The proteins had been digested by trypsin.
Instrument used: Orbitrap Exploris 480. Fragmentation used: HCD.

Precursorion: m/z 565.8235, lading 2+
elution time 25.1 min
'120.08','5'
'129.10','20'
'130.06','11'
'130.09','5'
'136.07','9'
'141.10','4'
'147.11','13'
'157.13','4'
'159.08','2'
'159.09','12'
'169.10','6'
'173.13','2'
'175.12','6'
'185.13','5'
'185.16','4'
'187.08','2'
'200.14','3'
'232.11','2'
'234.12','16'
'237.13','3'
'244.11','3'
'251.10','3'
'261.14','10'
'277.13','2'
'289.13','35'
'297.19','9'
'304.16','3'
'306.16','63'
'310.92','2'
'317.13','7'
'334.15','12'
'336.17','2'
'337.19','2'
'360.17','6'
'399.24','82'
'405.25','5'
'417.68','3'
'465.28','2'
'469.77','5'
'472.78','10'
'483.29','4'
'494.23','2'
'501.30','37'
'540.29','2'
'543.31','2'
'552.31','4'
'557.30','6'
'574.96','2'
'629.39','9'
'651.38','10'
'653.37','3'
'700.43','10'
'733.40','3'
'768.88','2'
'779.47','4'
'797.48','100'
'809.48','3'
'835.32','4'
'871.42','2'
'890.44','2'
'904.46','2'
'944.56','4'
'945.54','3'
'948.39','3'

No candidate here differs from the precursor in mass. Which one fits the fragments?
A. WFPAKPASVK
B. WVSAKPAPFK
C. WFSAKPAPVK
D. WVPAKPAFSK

It's A: WFPAKPASVK.

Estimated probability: 99%
Fragment matches: 147.11 [y1], 501.30 [y5], 629.39 [y6], 700.43 [y7], 797.48 [y8], 399.24 [y8^2], 944.56 [y9], 472.78 [y9^2], 334.15 [b2], 129.10 [y1-H2O], 130.09 [y1-NH3], 483.29 [y5-H2O], 779.47 [y8-H2O], 306.16 [a2], 557.30 [prec-NH3^2], 141.10 [internal-PA-CO], 159.08 [internal-AS], 169.10 [internal-PA], 200.14 [internal-AK], 297.19 [internal-PAK], 465.28 [internal-PAKPA], 552.31 [internal-PAKPAS], 120.08 [F immonium], 159.09 [W immonium]